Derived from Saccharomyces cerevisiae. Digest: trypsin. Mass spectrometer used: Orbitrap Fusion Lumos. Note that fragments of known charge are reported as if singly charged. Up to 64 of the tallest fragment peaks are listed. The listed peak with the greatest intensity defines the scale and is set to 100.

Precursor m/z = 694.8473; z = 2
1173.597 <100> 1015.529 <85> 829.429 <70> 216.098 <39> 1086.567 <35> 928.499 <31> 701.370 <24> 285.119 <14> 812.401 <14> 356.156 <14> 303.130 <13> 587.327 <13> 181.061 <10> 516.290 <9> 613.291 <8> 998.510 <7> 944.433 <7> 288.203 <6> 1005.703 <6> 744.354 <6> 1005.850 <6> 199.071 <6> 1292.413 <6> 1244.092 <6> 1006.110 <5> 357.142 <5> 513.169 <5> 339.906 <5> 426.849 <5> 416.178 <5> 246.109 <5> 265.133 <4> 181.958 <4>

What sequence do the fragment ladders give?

The 2+ precursor ion, m/z 694.8473, has neutral mass 1387.680 Da.

Here is the y series, read from the C-terminus and starting from water plus a proton (19.018):
y2 288.203: +269.185 = a gap (could be L/I + R, in either order)
y4 516.290: +228.087 = a gap (could be M + P, or N + N, in either order)
y5 587.327: +71.037 = A
y6 701.370: +114.043 = N
y7 829.429: +128.059 = Q
y8 928.499: +99.070 = V
y9 1015.529: +87.030 = S
y10 1086.567: +71.038 = A
y11 1173.597: +87.030 = S
How far from the last y ion to MH+? 215.09 = a gap (could be N + T, or Q + S, in either order)

b series, read from the N-terminus, beginning at a proton (1.007):
b2 216.098: +215.091 = a gap (could be N + T, or Q + S, in either order)
b3 303.130: +87.032 = S

Putting the steps together: <215.091>SASVQNA<228.087><269.185>. This is not a full sequence.

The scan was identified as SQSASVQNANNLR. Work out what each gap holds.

215.091 Da is SQ, whose residues add up to 215.091.
228.087 Da is NN, whose residues add up to 228.086.
269.185 Da is LR, whose residues add up to 269.185.
Whole peptide: calculated 1387.680 Da, measured 1387.680.

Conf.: 99%
Peak assignments: y2 +LR = 288.203, y4 +NN = 516.290, y5 +A = 587.327, y6 +N = 701.370, y7 +Q = 829.429, y8 +V = 928.499, y9 +S = 1015.529, y10 +A = 1086.567, y11 +S = 1173.597, b2 +SQ = 216.098, b3 +S = 303.130, y7-NH3 = 812.401, y9-NH3 = 998.510, b2-NH3 = 199.071, b3-H2O = 285.119, b4-H2O = 356.156, b4-NH3 = 357.142, internal SAS = 246.109